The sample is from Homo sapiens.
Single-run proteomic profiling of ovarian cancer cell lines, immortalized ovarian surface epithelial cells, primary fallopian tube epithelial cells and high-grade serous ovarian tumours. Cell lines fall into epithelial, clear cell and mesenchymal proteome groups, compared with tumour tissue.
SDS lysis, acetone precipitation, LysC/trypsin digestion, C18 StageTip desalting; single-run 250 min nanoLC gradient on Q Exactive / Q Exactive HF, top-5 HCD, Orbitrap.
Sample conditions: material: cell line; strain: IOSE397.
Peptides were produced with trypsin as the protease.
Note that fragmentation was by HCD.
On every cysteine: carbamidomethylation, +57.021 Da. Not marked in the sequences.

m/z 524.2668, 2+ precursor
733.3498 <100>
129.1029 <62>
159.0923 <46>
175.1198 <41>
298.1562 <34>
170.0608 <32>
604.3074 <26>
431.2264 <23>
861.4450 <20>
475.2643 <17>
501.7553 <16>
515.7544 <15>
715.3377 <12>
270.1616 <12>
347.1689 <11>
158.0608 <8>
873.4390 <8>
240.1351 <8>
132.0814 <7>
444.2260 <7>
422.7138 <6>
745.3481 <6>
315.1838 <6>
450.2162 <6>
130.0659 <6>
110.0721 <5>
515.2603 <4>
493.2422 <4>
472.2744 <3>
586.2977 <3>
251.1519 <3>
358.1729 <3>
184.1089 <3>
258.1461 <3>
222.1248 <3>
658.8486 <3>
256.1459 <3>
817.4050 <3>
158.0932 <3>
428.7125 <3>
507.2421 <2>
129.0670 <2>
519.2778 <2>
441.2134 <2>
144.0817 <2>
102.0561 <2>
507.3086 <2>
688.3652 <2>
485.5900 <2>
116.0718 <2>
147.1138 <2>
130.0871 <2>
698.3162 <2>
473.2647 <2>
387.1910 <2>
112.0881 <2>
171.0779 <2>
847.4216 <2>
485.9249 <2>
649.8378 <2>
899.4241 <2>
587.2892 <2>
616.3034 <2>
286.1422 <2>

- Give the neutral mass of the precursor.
  The m/z less the proton mass (1.00728), all multiplied by 2, is 1046.519 Da.

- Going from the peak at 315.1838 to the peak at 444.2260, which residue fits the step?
  Taking the difference yields 129.0422, in agreement with glutamate (E), residue mass 129.0426.

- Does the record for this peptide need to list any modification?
  Negative.

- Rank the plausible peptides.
  WKEEKGDR
Probability correct: 99%

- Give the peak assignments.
  Imm-E: 102.0561
Imm-R-NH3: 112.0881
y1-NH3: 158.0932
Imm-W: 159.0923
y1: 175.1198
internal KE-H2O: 240.1351
internal KE: 258.1461
b2-NH3: 298.1562
b2: 315.1838
y3: 347.1689
y6-H2O^2+: 358.1729
internal KEE: 387.1910
y7-NH3^2+: 422.7138
y7^2+: 431.2264
b3: 444.2260
y4: 475.2643
precursor-H2O^2+: 515.2603
precursor-NH3^2+: 515.7544
y5-H2O: 586.2977
y5: 604.3074
y6-H2O: 715.3377
y6: 733.3498
y7: 861.4450

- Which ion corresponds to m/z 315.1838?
  m/z 315.1838: b2, the first 2 residues (WK), charge 1+.

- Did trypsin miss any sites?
  Missed sites: 2, after K2 and K5.

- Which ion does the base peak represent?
  The m/z 733.3498 peak is y6, meaning the last 6 residues (EEKGDR), charge 1+.

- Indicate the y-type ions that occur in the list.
  y1, y3, y4, y5, y6 and y7.